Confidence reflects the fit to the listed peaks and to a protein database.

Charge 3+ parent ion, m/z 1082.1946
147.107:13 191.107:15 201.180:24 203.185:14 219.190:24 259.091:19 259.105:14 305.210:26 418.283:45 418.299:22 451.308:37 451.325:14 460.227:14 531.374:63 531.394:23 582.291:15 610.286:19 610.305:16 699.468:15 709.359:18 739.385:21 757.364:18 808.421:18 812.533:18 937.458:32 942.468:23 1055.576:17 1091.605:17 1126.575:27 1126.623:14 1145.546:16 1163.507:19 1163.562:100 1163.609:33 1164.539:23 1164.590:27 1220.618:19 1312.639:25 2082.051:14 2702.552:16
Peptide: TDSRPSIANLAGENSIIDNLPEEVVANSYR
Chance of being right: 0.90
Modifications: none | Molecular formula: C137H222N40O51 | Calculated monoisotopic mass: 3243.6008 Da | Precursor mass error: -11.9 ppm | Cleavages seen: 9 of 29 | Neutral mass: 3243.562 Da | Residues the ladder does not order: T1-N9, L10-A11, G12-E13, N14-S15, I16-L20, P21-E22, A26-R30
Assignments:
  610.286 y5
  709.359 y6
  808.421 y7
  937.458 y8
  1163.562 y10
  582.291 y10²⁺
  942.468 b9
  1126.575 b11
  1312.639 b13
  757.364 b15²⁺
  2082.051 b20
  460.227 y8-H2O²⁺
  1145.546 y10-H2O
  739.385 b7-H2O

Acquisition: The sample is from Arachis hypogaea. Experimental condition: run type: fraction series; material: shell; extract: high-pH reversed-phase peptide fraction; itraq channels: mixed treatment conditions. The protease used was trypsin. Source instrument: TripleTOF 5600.